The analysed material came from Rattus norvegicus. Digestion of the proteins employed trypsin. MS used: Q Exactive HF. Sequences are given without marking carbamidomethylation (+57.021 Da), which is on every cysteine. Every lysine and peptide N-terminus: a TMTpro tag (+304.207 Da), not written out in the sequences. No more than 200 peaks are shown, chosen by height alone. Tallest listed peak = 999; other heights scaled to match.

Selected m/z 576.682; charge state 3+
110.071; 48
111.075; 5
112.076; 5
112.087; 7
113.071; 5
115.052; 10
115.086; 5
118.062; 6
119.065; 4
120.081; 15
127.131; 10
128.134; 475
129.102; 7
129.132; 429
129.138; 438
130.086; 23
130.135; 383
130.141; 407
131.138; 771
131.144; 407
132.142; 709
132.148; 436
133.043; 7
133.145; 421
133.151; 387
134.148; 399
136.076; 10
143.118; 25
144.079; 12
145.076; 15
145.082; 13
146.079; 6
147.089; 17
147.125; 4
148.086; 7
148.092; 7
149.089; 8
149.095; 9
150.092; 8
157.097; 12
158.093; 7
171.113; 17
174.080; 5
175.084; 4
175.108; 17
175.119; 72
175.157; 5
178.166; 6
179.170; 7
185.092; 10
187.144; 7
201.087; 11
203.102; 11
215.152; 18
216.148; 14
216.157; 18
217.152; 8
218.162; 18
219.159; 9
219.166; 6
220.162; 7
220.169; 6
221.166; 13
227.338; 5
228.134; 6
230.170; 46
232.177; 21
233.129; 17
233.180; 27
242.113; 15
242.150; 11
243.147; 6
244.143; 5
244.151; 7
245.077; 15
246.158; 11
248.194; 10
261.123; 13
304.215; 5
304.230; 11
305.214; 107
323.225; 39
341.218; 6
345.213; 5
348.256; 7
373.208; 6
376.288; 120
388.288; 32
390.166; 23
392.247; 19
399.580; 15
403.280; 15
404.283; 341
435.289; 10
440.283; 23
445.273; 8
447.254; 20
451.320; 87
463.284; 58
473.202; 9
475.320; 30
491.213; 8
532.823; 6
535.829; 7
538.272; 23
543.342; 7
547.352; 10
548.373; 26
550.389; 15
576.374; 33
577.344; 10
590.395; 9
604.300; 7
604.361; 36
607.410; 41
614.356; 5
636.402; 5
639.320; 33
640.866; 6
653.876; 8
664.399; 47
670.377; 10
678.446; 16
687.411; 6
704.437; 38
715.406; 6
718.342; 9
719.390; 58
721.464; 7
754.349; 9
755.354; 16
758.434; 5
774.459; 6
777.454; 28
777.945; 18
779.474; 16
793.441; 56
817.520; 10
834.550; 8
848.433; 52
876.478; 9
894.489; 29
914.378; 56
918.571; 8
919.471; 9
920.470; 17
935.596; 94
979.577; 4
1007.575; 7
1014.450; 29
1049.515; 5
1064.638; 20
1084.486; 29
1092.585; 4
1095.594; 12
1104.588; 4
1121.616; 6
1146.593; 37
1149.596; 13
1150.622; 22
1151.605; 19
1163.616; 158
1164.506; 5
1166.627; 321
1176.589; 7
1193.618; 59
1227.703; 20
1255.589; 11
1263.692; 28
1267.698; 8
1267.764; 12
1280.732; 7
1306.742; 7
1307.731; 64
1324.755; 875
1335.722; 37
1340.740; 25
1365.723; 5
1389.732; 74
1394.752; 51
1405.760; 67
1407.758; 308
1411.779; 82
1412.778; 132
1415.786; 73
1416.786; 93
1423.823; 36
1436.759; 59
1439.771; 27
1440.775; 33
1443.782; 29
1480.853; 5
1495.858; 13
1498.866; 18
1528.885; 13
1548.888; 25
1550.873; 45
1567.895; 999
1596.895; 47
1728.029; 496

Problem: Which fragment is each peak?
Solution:
  175.119 y1 +R
  304.215 y2²⁺ +K
  721.464 y3 +N
  834.550 y4 +L
  935.596 y5 +T
  1064.638 y6 +E
  532.823 y6²⁺
  1227.703 y7 +Y
  614.356 y7²⁺
  1324.755 y8 +P
  404.283 b1 +V
  664.399 b3 +PY
  793.441 b4 +E
  894.489 b5 +T
  1007.575 b6 +L
  1121.616 b7 +N
  158.093 y1-NH3
  590.395 y2-NH3
  704.437 y3-NH3
  817.520 y4-NH3
  918.571 y5-NH3
  1306.742 y8-H2O
  1307.731 y8-NH3
  653.876 y8-H2O²⁺
  876.478 b5-H2O
  1104.588 b7-NH3
  376.288 a1
  636.402 a3
  979.577 a6
  1728.029 p
  390.166 int PYE
  491.213 int PYET
  604.300 int PYETL
  718.342 int PYETLN
  112.087 Imm-R-NH3
  136.076 Imm-Y
  305.214 intact tag
  127.131 reporter ion
  128.134 reporter ion
  129.132 reporter ion
  129.138 reporter ion
  130.135 reporter ion
  130.141 reporter ion
  131.138 reporter ion
  131.144 reporter ion
  132.142 reporter ion
  132.148 reporter ion
  133.145 reporter ion
  133.151 reporter ion
  134.148 reporter ion

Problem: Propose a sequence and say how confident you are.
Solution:
  VPYETLNKR (0.99)

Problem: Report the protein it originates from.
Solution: E3 ubiquitin-protein transferase MAEA (Maea, Q5RKJ1), residues 24 to 32.

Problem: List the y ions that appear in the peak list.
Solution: y1, y2, y3, y4, y5, y6, y7 and y8.